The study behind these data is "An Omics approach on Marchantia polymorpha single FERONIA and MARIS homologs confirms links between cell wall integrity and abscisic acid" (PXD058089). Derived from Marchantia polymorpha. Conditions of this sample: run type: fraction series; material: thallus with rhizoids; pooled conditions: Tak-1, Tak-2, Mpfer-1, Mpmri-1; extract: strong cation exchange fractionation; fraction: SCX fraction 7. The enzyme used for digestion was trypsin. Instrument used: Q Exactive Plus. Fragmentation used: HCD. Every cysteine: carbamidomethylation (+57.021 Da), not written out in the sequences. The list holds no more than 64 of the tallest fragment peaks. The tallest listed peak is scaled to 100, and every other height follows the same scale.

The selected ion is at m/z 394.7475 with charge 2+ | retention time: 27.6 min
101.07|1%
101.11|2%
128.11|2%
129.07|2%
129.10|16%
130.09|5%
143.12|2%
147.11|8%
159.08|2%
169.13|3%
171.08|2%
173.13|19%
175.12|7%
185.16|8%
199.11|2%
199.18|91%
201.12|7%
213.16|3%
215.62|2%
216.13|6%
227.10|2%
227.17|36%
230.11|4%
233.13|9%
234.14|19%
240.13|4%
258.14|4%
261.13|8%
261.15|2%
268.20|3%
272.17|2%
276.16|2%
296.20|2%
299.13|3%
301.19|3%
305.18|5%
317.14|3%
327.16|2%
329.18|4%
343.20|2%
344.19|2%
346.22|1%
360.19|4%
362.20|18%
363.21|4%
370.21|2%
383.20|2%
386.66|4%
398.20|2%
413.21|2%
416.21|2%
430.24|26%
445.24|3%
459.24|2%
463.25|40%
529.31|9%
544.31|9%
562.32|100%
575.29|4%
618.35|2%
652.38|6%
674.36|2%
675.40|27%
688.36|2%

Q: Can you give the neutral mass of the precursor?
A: Taking the proton mass 1.00728 off the m/z and then multiplying by 2 gives 787.480 Da.

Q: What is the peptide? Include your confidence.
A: LLVTGASK
Assignment confidence: 99%

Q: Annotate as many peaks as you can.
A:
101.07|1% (internal-GA-CO)
101.11|2% (immonium K)
128.11|2% (unassigned)
129.07|2% (internal-GA)
129.10|16% (y1-H2O)
130.09|5% (y1-NH3)
143.12|2% (unassigned)
147.11|8% (y1)
159.08|2% (internal-TG)
169.13|3% (unassigned)
171.08|2% (unassigned)
173.13|19% (internal-VT-CO)
175.12|7% (unassigned)
185.16|8% (internal-LV-CO)
199.11|2% (unassigned)
199.18|91% (a2)
201.12|7% (internal-VT)
213.16|3% (internal-LV)
215.62|2% (unassigned)
216.13|6% (y2-H2O)
227.10|2% (unassigned)
227.17|36% (b2)
230.11|4% (internal-TGA)
233.13|9% (unassigned)
234.14|19% (y2)
240.13|4% (internal-VTG-H2O)
258.14|4% (internal-VTG)
261.13|8% (unassigned)
261.15|2% (unassigned)
268.20|3% (unassigned)
272.17|2% (unassigned)
276.16|2% (unassigned)
296.20|2% (unassigned)
299.13|3% (unassigned)
301.19|3% (unassigned)
305.18|5% (y3)
317.14|3% (internal-TGAS)
327.16|2% (unassigned)
329.18|4% (unassigned)
343.20|2% (unassigned)
344.19|2% (y4-H2O)
346.22|1% (unassigned)
360.19|4% (unassigned)
362.20|18% (y4)
363.21|4% (unassigned)
370.21|2% (unassigned)
383.20|2% (unassigned)
386.66|4% (unassigned)
398.20|2% (unassigned)
413.21|2% (unassigned)
416.21|2% (unassigned)
430.24|26% (unassigned)
445.24|3% (y5-H2O)
459.24|2% (unassigned)
463.25|40% (y5)
529.31|9% (unassigned)
544.31|9% (y6-H2O)
562.32|100% (y6)
575.29|4% (unassigned)
618.35|2% (unassigned)
652.38|6% (unassigned)
674.36|2% (unassigned)
675.40|27% (y7)
688.36|2% (unassigned)

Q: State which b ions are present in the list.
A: b2.

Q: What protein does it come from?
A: BTB domain-containing protein (AXG93_773s1250, A0A176WCP3), residues 249 to 256; it is shared, with other genes numbering 1.